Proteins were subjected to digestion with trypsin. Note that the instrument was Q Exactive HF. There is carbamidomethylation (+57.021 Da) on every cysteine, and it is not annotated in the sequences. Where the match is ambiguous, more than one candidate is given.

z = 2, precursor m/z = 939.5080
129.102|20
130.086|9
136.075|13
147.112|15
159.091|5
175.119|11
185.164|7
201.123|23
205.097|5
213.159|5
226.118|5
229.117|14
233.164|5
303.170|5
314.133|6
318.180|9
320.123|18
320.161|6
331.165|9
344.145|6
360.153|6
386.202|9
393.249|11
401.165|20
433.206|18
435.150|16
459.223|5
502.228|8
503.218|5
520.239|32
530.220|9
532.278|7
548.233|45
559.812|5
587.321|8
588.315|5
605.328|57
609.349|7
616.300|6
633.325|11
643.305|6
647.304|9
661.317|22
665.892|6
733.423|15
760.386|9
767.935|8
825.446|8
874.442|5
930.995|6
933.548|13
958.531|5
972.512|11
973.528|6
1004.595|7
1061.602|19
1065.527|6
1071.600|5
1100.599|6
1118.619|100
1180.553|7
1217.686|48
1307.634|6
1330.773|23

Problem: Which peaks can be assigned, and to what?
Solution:
129.102  y1-H2O
130.086  y1-NH3
147.112  y1
185.164  LV-CO internal
201.123  a2
205.097  GF internal
213.159  LV internal
229.117  b2
318.180  GFL internal
320.123  DGF internal
344.145  b3
360.153  PDF internal
393.249  y3
401.165  b4
433.206  IDGF internal
459.223  PDFV internal
520.239  a5
530.220  b5-H2O
548.233  b5
559.812  y11++
587.321  y5-H2O
605.328  y5
609.349  y12++
633.325  a6
643.305  b6-H2O
661.317  b6
665.892  y13++
733.423  y6
760.386  b7
767.935  y15++
825.446  y16++
930.995  precursor-NH3++
933.548  y8
1061.602  y10
1100.599  y11-H2O
1118.619  y11
1217.686  y12
1330.773  y13

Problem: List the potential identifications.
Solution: DIDGFLVGGASLKPDFVK
Probability correct: 0.99
Also possible: none found

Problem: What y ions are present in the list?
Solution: y1, y3, y5, y6, y8, y10, y11, y12, y13, y15 and y16.